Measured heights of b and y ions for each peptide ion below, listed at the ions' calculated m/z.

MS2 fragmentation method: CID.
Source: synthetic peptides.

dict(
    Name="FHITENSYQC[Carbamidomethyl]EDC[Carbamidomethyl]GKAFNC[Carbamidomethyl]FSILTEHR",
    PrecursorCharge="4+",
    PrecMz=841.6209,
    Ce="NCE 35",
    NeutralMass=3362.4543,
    ms2=[(1027.1163, 100, "y25+++"), (989.4216, 63, "y24+++"), (655.3522, 27, "y5"), (912.7249, 20, "y22+++"), (855.4683, 18, "y7"), (542.2681, 16, "y4"), (787.9822, 16, "b19+++"), (1122.4852, 15, "y18++"), (285.1346, 13, "b2"), (768.4363, 13, "y6"), (955.7390, 13, "y23+++"), (977.9485, 11, "y16++"), (398.2187, 10, "b3"), (1042.4698, 10, "y17++"), (1044.4330, 10, "b17++"), (811.9090, 9, "y13++"), (829.3839, 9, "b7"), (920.4351, 9, "y15++"), (1002.5367, 9, "y8"), (1101.4543, 9, "b18++"), (1181.4697, 9, "b19++"), (712.3430, 8, "y11++"), (747.8616, 7, "y12++"), (1120.5059, 7, "b9"), (1186.5144, 7, "y19++"), (742.3519, 6, "b6"), (748.6592, 6, "y18+++"), (791.3454, 6, "y19+++"), (970.8987, 6, "b16++"), (992.4472, 6, "b8"), (1063.7882, 6, "b26+++"), (1355.0620, 6, "b22++"), (312.1779, 5, "y2"), (613.9592, 5, "y15+++"), (935.3802, 5, "b15++"), (1298.5199, 5, "b21++"), (441.2205, 4, "y3"), (734.6387, 4, "b18+++"), (866.0157, 4, "b21+++"), (1368.5836, 4, "y22++"), (501.7720, 3, "y8++"), (638.8088, 3, "y10++"), (762.8066, 3, "b12++"), (1018.1019, 3, "b25+++"), (1255.0039, 3, "b20++"), (285.8276, 2, "y7+++"), (328.1797, 2, "y5++"), (499.2664, 2, "b4"), (560.7565, 2, "b9++"), (581.7873, 2, "y9++"), (623.9225, 2, "b15+++"), (628.3090, 2, "b5"), (640.7719, 2, "b10++"), (647.6016, 2, "b16+++"), (652.3015, 2, "y16+++"), (695.3157, 2, "y17+++"), (696.6244, 2, "b17+++"), (705.2932, 2, "b11++"), (871.3327, 2, "b14++"), (941.4051, 2, "b23+++"), (1072.8026, 2, "y26+++"), (1162.5674, 2, "y9"), (1268.0461, 2, "y20++"), (1276.6102, 2, "y10"), (1280.5365, 2, "b10"), (1433.1049, 2, "y23++"), (1524.6060, 2, "b12"), (874.7105, 1, "y21+++"), (1311.5621, 1, "y21++")]
)

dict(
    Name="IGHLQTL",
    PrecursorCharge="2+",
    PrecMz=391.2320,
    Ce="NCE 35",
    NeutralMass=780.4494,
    ms2=[(549.3143, 100, "b5"), (650.3621, 94, "b6"), (233.1496, 81, "y2"), (325.6847, 40, "b6++"), (132.1019, 30, "y1"), (421.2558, 25, "b4"), (308.1717, 24, "b3"), (668.3726, 19, "y6"), (361.2082, 15, "y3"), (334.6899, 5, "y6++"), (474.2922, 4, "y4"), (171.1128, 3, "b2"), (306.1792, 1, "y5++"), (611.3511, 1, "y5")]
)

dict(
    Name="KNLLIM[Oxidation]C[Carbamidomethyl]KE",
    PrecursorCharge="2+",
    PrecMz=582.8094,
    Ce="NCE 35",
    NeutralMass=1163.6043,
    ms2=[(1036.5166, 100, "y8"), (436.1860, 80, "y3"), (696.3055, 69, "y5"), (809.3896, 52, "y6"), (469.3133, 49, "b4"), (922.4736, 42, "y7"), (518.7619, 33, "y8++"), (729.4327, 30, "b6"), (889.4634, 30, "b7"), (509.2828, 26, "b8++"), (356.2292, 24, "b3"), (1017.5583, 15, "b8"), (243.1452, 14, "b2"), (276.1554, 12, "y2"), (365.2200, 2, "b6++"), (461.7404, 1, "y7++")]
)

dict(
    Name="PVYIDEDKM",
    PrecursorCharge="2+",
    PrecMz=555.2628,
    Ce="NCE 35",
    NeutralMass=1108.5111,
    ms2=[(913.3972, 100, "y7"), (750.3339, 23, "y6"), (637.2498, 19, "y5"), (360.1918, 16, "b3"), (832.3723, 16, "b7"), (197.1284, 15, "b2"), (522.2228, 13, "y4"), (588.3028, 12, "b5"), (960.4673, 11, "b8"), (473.2758, 8, "b4"), (393.1802, 7, "y3"), (717.3454, 7, "b6"), (1012.4656, 7, "y8"), (278.1533, 4, "y2"), (480.7373, 2, "b8++"), (457.2022, 1, "y7++")]
)

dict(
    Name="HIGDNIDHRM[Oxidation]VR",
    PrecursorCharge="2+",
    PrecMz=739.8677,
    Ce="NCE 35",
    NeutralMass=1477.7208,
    ms2=[(765.3526, 100, "b7"), (714.3828, 83, "y5"), (650.3256, 32, "b6"), (528.7720, 22, "y8++"), (423.1987, 17, "b4"), (1056.5367, 12, "y8"), (251.1503, 4, "b2"), (1304.6165, 4, "b11"), (325.6665, 3, "b6++"), (671.3383, 3, "y11++"), (537.2416, 2, "b5"), (577.3239, 2, "y4"), (586.2855, 2, "y9++"), (614.7962, 2, "y10++"), (829.4097, 2, "y6"), (1058.5126, 2, "b9"), (421.2228, 1, "y3"), (652.8118, 1, "b11++"), (902.4115, 1, "b8")]
)

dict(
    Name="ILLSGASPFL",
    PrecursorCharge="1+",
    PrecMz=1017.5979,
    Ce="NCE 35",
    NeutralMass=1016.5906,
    ms2=[(886.5033, 100, "b9"), (642.3821, 62, "b7"), (791.4298, 33, "y8"), (678.3457, 31, "y7"), (904.5139, 23, "y9"), (376.2231, 19, "y3"), (463.2551, 17, "y4"), (555.3501, 15, "b6"), (591.3137, 15, "y6"), (739.4349, 9, "b8"), (484.3130, 6, "b5"), (534.2922, 5, "y5"), (427.2915, 4, "b4")]
)